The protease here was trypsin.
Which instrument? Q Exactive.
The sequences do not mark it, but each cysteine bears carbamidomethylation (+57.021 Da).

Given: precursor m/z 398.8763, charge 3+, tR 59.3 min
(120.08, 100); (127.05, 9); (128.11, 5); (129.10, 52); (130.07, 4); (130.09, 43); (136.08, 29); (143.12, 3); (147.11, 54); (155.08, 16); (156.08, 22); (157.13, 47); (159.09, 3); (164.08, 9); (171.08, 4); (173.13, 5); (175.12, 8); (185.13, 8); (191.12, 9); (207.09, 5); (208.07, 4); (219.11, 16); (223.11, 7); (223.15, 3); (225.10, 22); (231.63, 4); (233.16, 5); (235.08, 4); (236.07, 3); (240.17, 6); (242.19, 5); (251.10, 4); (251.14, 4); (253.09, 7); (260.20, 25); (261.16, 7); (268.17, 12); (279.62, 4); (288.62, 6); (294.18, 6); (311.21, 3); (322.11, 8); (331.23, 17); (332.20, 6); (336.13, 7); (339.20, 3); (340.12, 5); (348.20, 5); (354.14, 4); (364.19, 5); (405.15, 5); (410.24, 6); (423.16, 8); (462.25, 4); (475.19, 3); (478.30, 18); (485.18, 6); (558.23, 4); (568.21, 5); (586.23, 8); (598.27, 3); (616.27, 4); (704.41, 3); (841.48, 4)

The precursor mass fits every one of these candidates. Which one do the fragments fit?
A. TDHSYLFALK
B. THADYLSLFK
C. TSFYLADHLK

A
The matched b and y ions number 6 for A, 2 for B and 2 for C.

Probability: 0.99
Fragment assignments: 120.08 = imm(F), 129.10 = y1-H2O, 130.09 = y1-NH3, 136.08 = imm(Y), 147.11 = y1, 157.13 = int(AL-CO), 185.13 = int(AL), 191.12 = int(FA-CO), 207.09 = int(HS-H2O), 219.11 = int(FA), 223.11 = int(SY-CO), 225.10 = int(HS), 233.16 = int(LF-CO), 242.19 = y2-H2O, 251.10 = int(SY), 253.09 = int(DH), 260.20 = y2, 261.16 = int(LF), 322.11 = int(DHS-H2O), 331.23 = y3, 332.20 = int(LFA), 336.13 = b3-H2O, 340.12 = int(DHS), 354.14 = b3, 364.19 = int(SYL), 423.16 = b4-H2O, 478.30 = y4, 586.23 = b5-H2O, 841.48 = y7